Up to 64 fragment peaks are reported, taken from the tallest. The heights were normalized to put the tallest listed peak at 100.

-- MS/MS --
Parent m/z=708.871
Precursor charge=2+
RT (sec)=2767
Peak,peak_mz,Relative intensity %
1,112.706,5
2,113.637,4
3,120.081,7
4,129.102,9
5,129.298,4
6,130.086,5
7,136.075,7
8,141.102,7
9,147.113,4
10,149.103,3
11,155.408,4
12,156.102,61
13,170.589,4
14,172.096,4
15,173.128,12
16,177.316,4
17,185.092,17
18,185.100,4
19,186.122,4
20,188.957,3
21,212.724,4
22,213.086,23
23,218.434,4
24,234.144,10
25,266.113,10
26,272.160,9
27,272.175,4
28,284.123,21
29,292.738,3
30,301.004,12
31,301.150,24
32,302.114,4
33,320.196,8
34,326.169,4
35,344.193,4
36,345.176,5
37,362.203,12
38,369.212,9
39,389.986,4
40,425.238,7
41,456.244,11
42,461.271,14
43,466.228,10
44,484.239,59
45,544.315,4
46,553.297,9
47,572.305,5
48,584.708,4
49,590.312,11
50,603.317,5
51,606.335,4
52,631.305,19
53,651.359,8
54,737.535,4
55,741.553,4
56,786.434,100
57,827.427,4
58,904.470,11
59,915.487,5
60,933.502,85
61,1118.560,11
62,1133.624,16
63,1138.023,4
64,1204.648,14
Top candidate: DPAK(lac)FPVEVQSK
Reliability: highly likely
Mods: lactylation on K4 | Molecular formula: C64H101N15O21 | Matched intensity: 69% | Backbone bonds with an ion: 10 of 11 | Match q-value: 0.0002 | Protein: Flavin reductase (NADPH) isoform X1 (LOC113215946, A0A6J1TI42) | Protein positions: 34-45 | Order taken from the database: P6-V7
Fragment ions:
ion	m/z
F immonium	120.08
y1-H2O	129.10
y1-NH3	130.09
y1	147.11
a2	185.09
b2	213.09
y2	234.14
b3-H2O	266.11
int(AK(lac))	272.16
b3	284.12
int(PVE)	326.17
y3-H2O	344.19
y3-NH3	345.18
y3	362.20
int(PAK(lac))	369.21
int(PVEV)	425.24
a4	456.24
y4	461.27
b4-H2O	466.23
b4	484.24
int(K(lac)FPV)	544.32
int(PVEVQ)	553.30
y5-H2O	572.31
y5	590.31
b5	631.31
y11^2	651.36
y7	786.43
b7	827.43
y8-H2O	915.49
y8	933.50
y9	1133.62
y10	1204.65

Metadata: Material from Frankliniella sp. BIOUG14947-G11 was analysed. Survey of lysine lactylation across the proteome of the western flower thrips, a vector of plant viruses. Whole thrips proteins were digested and lactylated peptides were enriched with an anti-lactyllysine antibody; there are no experimental groups. Sample details: material: whole insect; extract: anti-lactyllysine immunoaffinity enrichment. Proteolysis: trypsin. Spectra were recorded on Q Exactive HF using HCD fragmentation.